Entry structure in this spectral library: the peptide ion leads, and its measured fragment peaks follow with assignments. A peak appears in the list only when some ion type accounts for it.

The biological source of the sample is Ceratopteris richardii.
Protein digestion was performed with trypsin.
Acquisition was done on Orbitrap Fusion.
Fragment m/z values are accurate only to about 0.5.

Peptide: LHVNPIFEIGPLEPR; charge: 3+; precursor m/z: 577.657
306.26[218] y5++
337.73[94] b6++
401.17[72] y3
446.25[70] b4-H2O
464.37[73] b4
475.99[354] b8++
529.42[207] y9++
532.44[553] b9++
560.55[999] b10++
611.31[423] y5
612.24[202] y5 iso1
666.16[181] b12++
668.28[539] y6
669.19[227] y6 iso1
674.46[88] b6
730.42[107] b13++
910.44[63] y8
950.53[238] b8
1063.58[97] b9
Confidence: 99%

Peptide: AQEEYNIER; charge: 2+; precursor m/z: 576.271
183.11[79] b2-NH3
200.07[187] b2
304.07[103] y2
329.02[155] b3
417.27[97] y3
458.06[163] b4
531.34[191] y4
540.62[102] y8++
567.39[820] parent-H2O++
621.26[69] b5
694.40[302] y5
695.32[117] y5 iso1
823.36[277] y6
848.30[78] b7
934.47[38] y7-H2O
952.30[999] y7
977.44[50] b8
Confidence: 99%

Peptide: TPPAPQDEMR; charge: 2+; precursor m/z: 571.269
199.10[147] b2
296.23[34] b3
306.25[82] y2
349.07[41] b4-H2O
367.15[120] b4
388.15[103] y6++
435.23[101] y3
472.33[899] y8++
520.88[860] y9++
561.97[525] parent-H2O++
707.25[33] b7
775.27[509] y6
776.32[190] y6 iso1
836.37[93] b8
846.29[77] y7
943.38[999] y8
944.42[518] y8 iso1
Confidence: 99%

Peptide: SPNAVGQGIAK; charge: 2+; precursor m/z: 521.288
185.09[77] b2
281.04[215] b3-H2O
299.01[416] b3
370.27[539] b4 or y4-H2O
371.19[616] y4-NH3
388.25[147] y4
469.23[360] b5
511.91[851] parent-H2O++
556.30[60] y6-NH3
573.28[999] y6
574.26[184] y6 iso1
672.32[765] y7
673.30[265] y7 iso1
743.41[328] y8
744.34[66] y8 iso1
806.40[84] b9-H2O
824.36[112] b9
857.43[140] y9
858.34[96] y9 iso1
895.43[88] b10
896.41[59] b10 iso1
Confidence: 99%

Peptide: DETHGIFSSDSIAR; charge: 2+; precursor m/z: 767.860
446.31[157] y4
595.55[301] y11++
625.23[181] a6
645.83[579] y12++
648.38[140] y6
653.13[472] b6
710.63[330] y13++
735.33[176] y7
758.95[999] parent-H2O++
882.37[890] y8
883.28[538] y8 iso1
887.24[302] b8
995.56[137] y9
1052.44[922] y10
1053.51[570] y10 iso1
1189.61[174] y11
Confidence: 99%

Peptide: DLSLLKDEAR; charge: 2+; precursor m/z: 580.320
201.10[159] a2
246.13[375] y2
298.15[199] b3-H2O
316.13[99] b3
366.16[99] y6++
375.16[246] y3
411.22[240] b4-H2O
412.24[45] b4-H2O iso1
422.62[127] y7++
429.15[106] b4
430.10[29] b4 iso1
466.36[733] y8++
490.19[330] y4
491.17[62] y4 iso1
522.89[999] y9++
542.38[160] b5
543.45[46] b5 iso1
571.07[570] parent-H2O++
618.30[605] y5
619.27[157] y5 iso1
731.39[594] y6
732.39[202] y6 iso1
767.42[35] b7-H2O
785.38[264] b7
786.40[107] b7 iso1
844.41[220] y7
845.40[67] y7 iso1
896.51[28] b8-H2O
913.52[25] y8-H2O
914.45[470] b8
915.38[198] b8 iso1
931.48[220] y8
932.53[152] y8 iso1
985.52[32] b9
Confidence: 99%